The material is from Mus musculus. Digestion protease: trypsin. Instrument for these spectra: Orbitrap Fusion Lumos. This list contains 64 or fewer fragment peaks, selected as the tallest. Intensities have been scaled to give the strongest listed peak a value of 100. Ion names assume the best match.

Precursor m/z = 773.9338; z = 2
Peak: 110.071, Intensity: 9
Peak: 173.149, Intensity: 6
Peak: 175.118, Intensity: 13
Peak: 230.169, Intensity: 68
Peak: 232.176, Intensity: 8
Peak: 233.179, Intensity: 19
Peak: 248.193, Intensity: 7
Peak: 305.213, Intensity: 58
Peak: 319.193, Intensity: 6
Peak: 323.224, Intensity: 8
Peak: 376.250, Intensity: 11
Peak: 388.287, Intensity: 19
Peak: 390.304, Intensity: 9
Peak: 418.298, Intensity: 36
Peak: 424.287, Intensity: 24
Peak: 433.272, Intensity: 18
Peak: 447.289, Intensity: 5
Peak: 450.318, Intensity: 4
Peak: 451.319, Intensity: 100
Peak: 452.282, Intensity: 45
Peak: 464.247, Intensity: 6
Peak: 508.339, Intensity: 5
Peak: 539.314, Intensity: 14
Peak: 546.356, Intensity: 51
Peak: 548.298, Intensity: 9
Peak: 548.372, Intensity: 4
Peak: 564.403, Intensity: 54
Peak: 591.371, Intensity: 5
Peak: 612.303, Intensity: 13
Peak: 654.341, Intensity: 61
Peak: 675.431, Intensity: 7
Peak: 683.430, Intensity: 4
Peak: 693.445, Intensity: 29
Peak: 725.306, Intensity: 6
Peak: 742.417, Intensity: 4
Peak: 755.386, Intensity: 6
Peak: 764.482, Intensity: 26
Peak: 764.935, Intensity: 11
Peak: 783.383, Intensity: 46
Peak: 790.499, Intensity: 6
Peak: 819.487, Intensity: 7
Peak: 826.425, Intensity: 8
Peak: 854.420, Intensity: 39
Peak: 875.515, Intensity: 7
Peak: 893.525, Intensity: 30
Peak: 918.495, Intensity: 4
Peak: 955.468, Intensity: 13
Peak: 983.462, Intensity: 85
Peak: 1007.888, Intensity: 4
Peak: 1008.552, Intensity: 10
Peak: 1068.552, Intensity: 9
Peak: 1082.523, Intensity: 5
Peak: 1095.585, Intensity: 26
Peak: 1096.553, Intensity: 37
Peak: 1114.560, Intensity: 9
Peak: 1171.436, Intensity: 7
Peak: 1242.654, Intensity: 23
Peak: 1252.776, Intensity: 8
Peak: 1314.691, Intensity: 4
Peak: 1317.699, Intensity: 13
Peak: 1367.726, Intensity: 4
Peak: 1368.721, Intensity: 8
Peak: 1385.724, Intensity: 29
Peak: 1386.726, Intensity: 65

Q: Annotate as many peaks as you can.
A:
- y1 +K(tmtpro), 451.319
- y2 +L, 564.403
- y3 +E, 693.445
- y4 +A, 764.482
- y5 +E, 893.525
- y6 +D, 1008.552
- y7 +S, 1095.585
- y7++, 548.298
- b1 +(tmtpro)-F, 452.282
- b2 +S, 539.314
- b3 +D, 654.341
- b4 +E, 783.383
- b5 +A, 854.420
- b6 +E, 983.462
- b7 +L, 1096.553
- y3-H2O, 675.431
- y5-H2O, 875.515
- a1, 424.287
- a4, 755.386
- a5, 826.425
- a6, 955.468
- a7, 1068.552
- intact tag, 305.213

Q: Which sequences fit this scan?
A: (tmtpro)-FSDEAELK(tmtpro)
Probability correct: 0.99

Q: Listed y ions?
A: y1, y2, y3, y4, y5, y6 and y7.

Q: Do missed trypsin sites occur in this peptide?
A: None.